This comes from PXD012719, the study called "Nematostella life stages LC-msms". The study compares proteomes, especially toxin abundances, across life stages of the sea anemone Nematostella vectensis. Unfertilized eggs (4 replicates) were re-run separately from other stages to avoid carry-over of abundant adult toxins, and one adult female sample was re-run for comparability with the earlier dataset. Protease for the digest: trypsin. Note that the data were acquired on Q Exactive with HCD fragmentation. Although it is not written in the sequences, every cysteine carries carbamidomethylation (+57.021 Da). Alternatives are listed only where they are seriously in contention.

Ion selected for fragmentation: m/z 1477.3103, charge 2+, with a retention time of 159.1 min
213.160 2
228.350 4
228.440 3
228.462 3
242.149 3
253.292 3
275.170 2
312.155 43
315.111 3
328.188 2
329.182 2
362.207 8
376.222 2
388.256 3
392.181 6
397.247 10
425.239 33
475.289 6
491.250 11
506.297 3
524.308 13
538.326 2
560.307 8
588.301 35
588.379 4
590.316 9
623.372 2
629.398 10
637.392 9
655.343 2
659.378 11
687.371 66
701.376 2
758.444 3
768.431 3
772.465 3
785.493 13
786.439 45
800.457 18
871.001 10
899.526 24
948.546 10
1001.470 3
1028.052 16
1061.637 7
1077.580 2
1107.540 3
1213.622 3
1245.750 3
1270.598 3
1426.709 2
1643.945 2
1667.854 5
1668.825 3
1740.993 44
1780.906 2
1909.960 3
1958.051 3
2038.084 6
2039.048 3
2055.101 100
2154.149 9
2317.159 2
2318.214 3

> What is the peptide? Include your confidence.
VIPVDIYVPGCPPTAEALLYGVLQLQK (98%)

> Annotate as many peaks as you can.
b2: 213.16
int(LQ): 242.15
y2: 275.17
int(PVD): 312.16
int(PGC): 315.11
int(VDI): 328.19
int(IYV): 376.22
y3: 388.26
int(DIY): 392.18
int(IPVD): 425.24
int(VDIY): 491.25
b5-H2O: 506.30
b5: 524.31
int(PVDIY): 588.30
y5: 629.40
b6: 637.39
int(PVDIYV): 687.37
a7: 772.47
y7: 785.49
b7: 800.46
y16^2: 871.00
b8: 899.53
y8: 948.55
y19^2: 1028.05
y9: 1061.64
y20^2: 1077.58
b11: 1213.62
y11: 1245.75
y15: 1643.95
y16: 1740.99
y18: 1958.05
y19-NH3: 2038.08
y19: 2055.10
y20: 2154.15

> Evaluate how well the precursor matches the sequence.
Theory gives m/z 1477.3090; the error is then +0.9 ppm.